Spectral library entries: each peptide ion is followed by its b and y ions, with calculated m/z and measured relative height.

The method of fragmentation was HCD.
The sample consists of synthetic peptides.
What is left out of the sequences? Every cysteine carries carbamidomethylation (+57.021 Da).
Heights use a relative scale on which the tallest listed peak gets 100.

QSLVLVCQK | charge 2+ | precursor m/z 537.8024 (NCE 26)
147.113 ... 4 <y1>
216.098 ... 15 <b2>
275.171 ... 5 <y2>
324.181 ... 2 <y5^2>
329.182 ... 14 <b3>
373.715 ... 4 <y6^2>
428.250 ... 6 <b4>
435.202 ... 38 <y3>
534.270 ... 59 <y4>
541.334 ... 1 <b5>
647.354 ... 100 <y5>
746.423 ... 36 <y6>
859.507 ... 23 <y7>
928.492 ... 1 <b8>
946.539 ... 8 <y8>

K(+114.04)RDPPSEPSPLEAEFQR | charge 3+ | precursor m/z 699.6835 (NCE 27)
175.119 ... 4 <y1>
303.178 ... 2 <y2>
306.167 ... 4 <b4^2>
354.693 ... 6 <b5^2>
398.209 ... 4 <b6^2>
399.246 ... 2 <b2>
450.246 ... 8 <y3>
462.730 ... 21 <b7^2>
495.256 ... 89 <y8^2>
511.257 ... 10 <b8^2>
514.273 ... 16 <b3>
538.772 ... 5 <y9^2>
554.773 ... 19 <b9^2>
579.289 ... 11 <y4>
587.299 ... 41 <y10^2>
603.299 ... 5 <b10^2>
611.326 ... 6 <b4>
650.326 ... 26 <y5>
659.841 ... 7 <b11^2>
724.362 ... 7 <b12^2>
759.881 ... 2 <b13^2>
779.368 ... 43 <y6>
792.389 ... 4 <y14^2>
795.411 ... 11 <b6>
824.402 ... 2 <b14^2>
892.452 ... 19 <y7>
924.453 ... 100 <b7>
989.505 ... 74 <y8>
1076.537 ... 18 <y9>
1108.538 ... 29 <b9>
1173.590 ... 31 <y10>
1389.664 ... 1 <y12>

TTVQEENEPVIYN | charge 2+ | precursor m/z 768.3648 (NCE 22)
133.061 ... 18 <y1>
296.124 ... 100 <y2>
409.208 ... 17 <y3>
430.230 ... 4 <b4>
559.272 ... 4 <b5>
605.329 ... 25 <y5>
688.315 ... 5 <b6>
734.372 ... 3 <y6>
802.358 ... 4 <b7>
848.415 ... 2 <y7>
931.400 ... 32 <b8>
977.457 ... 1 <y8>
1028.453 ... 2 <b9>
1106.500 ... 2 <y9>
1127.521 ... 40 <b10>
1240.606 ... 40 <b11>
1403.669 ... 3 <b12>

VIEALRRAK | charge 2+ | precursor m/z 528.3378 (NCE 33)
147.113 ... 35 <y1>
213.160 ... 71 <b2>
218.150 ... 18 <y2>
342.202 ... 24 <b3>
357.740 ... 100 <y6^2>
374.251 ... 18 <y3>
413.239 ... 12 <b4>
419.767 ... 53 <b7^2>
422.262 ... 18 <y7^2>
455.285 ... 24 <b8^2>
478.804 ... 24 <y8^2>
682.425 ... 12 <b6>
714.473 ... 6 <y6>
843.516 ... 24 <y7>

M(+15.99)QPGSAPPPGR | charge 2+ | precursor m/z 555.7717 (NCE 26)
276.101 ... 62 <b2>
329.193 ... 2 <y3>
373.154 ... 2 <b3>
418.225 ... 28 <y9^2>
426.246 ... 4 <y4>
430.175 ... 2 <b4>
517.208 ... 2 <b5>
523.299 ... 35 <y5>
588.245 ... 11 <b6>
594.336 ... 7 <y6>
681.368 ... 2 <y7>
738.389 ... 3 <y8>
835.442 ... 100 <y9>

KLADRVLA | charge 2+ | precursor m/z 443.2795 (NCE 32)
203.139 ... 2 <y2>
242.186 ... 3 <b2>
292.679 ... 2 <b5^2>
342.214 ... 2 <b6^2>
398.756 ... 3 <b7^2>
458.309 ... 12 <y4>
573.336 ... 13 <y5>
584.352 ... 1 <b5>
644.373 ... 100 <y6>
683.420 ... 2 <b6>
757.457 ... 96 <y7>

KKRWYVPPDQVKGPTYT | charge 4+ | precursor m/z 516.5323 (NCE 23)
120.066 ... 85 <y1>
129.102 ... 12 <b2^2>
283.129 ... 15 <y2>
431.258 ... 21 <b6^2>
479.785 ... 12 <b7^2>
585.825 ... 18 <b9^2>
594.333 ... 67 <b15^3>
648.688 ... 100 <b16^3>
649.854 ... 18 <b10^2>
666.346 ... 6 <y6>
699.388 ... 18 <b11^2>
763.436 ... 3 <b12^2>
861.509 ... 12 <b6>

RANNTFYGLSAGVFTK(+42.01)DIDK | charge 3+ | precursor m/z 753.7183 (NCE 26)
147.113 ... 9 <y1>
262.140 ... 9 <y2>
352.677 ... 7 <b6^2>
375.224 ... 2 <y3>
381.206 ... 2 <y6^2>
434.209 ... 7 <b7^2>
454.740 ... 16 <y7^2>
456.231 ... 2 <b4>
462.720 ... 24 <b8^2>
490.251 ... 16 <y4>
504.274 ... 2 <y8^2>
519.262 ... 16 <b9^2>
557.279 ... 9 <b5>
562.778 ... 18 <b10^2>
568.303 ... 2 <y10^2>
598.296 ... 3 <b11^2>
626.807 ... 26 <b12^2>
660.356 ... 22 <y5>
676.341 ... 6 <b13^2>
704.347 ... 38 <b6>
761.404 ... 42 <y6>
867.411 ... 28 <b7>
885.452 ... 7 <b16^2>
908.472 ... 100 <y7>
924.432 ... 64 <b8>
1007.541 ... 21 <y8>
1037.516 ... 31 <b9>
1064.562 ... 81 <y9>
1124.548 ... 10 <b10>
1135.599 ... 25 <y10>
1195.585 ... 8 <b11>
1222.631 ... 28 <y11>
1252.607 ... 30 <b12>
1335.715 ... 2 <y12>
1351.675 ... 12 <b13>
1392.737 ... 3 <y13>

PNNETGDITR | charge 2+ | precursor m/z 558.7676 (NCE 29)
175.119 ... 15 <y1>
212.103 ... 68 <b2>
276.167 ... 9 <y2>
326.146 ... 23 <b3>
389.251 ... 39 <y3>
455.188 ... 20 <b4>
504.278 ... 6 <y4>
510.241 ... 3 <y9^2>
561.299 ... 52 <y5>
662.347 ... 79 <y6>
728.285 ... 10 <b7>
791.389 ... 31 <y7>
905.432 ... 100 <y8>
1019.475 ... 72 <y9>

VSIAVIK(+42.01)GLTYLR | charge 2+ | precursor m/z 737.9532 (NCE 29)
175.119 ... 8 <y1>
187.108 ... 6 <b2>
288.203 ... 6 <y2>
300.192 ... 14 <b3>
371.229 ... 43 <b4>
446.766 ... 2 <y7^2>
451.266 ... 11 <y3>
470.297 ... 20 <b5>
503.308 ... 10 <y8^2>
552.314 ... 17 <y4>
552.842 ... 7 <y9^2>
583.381 ... 6 <b6>
588.361 ... 2 <y10^2>
644.903 ... 2 <y11^2>
665.398 ... 7 <y5>
722.420 ... 100 <y6>
753.487 ... 2 <b7>
810.508 ... 1 <b8>
892.525 ... 81 <y7>
1005.609 ... 94 <y8>
1104.678 ... 53 <y9>
1175.715 ... 35 <y10>
1288.799 ... 4 <y11>

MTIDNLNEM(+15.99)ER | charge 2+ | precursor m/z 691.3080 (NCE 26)
175.119 ... 8 <y1>
233.095 ... 43 <b2>
304.162 ... 6 <y2>
346.180 ... 3 <b3>
451.197 ... 14 <y3>
461.206 ... 23 <b4>
575.264 ... 33 <y9^2>
580.240 ... 20 <y4>
625.788 ... 17 <y10^2>
688.333 ... 9 <b6>
694.282 ... 89 <y5>
802.376 ... 2 <b7>
807.367 ... 33 <y6>
921.409 ... 45 <y7>
1036.436 ... 100 <y8>
1149.521 ... 55 <y9>
1250.568 ... 13 <y10>

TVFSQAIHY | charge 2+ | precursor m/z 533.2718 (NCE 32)
182.081 ... 6 <y1>
201.123 ... 58 <b2>
316.164 ... 2 <y5^2>
319.140 ... 100 <y2>
348.192 ... 2 <b3>
432.224 ... 15 <y3>
433.214 ... 8 <y7^2>
503.261 ... 14 <y4>
631.320 ... 10 <y5>
718.352 ... 44 <y6>
865.420 ... 93 <y7>
964.489 ... 2 <y8>

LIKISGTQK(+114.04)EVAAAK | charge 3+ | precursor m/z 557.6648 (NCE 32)
147.113 ... 73 <y1>
218.150 ... 50 <y2>
227.175 ... 32 <b2>
289.187 ... 39 <y3>
355.270 ... 9 <b3>
360.224 ... 50 <y4>
415.740 ... 13 <y7^2>
459.293 ... 48 <y5>
468.354 ... 24 <b4>
558.804 ... 9 <y10^2>
588.335 ... 85 <y6>
602.320 ... 30 <y11^2>
658.862 ... 17 <y12^2>
722.910 ... 100 <y13^2>
779.452 ... 20 <y14^2>
830.473 ... 53 <y7>
841.514 ... 10 <b8>
958.532 ... 9 <y8>
1116.601 ... 8 <y10>
1203.633 ... 19 <y11>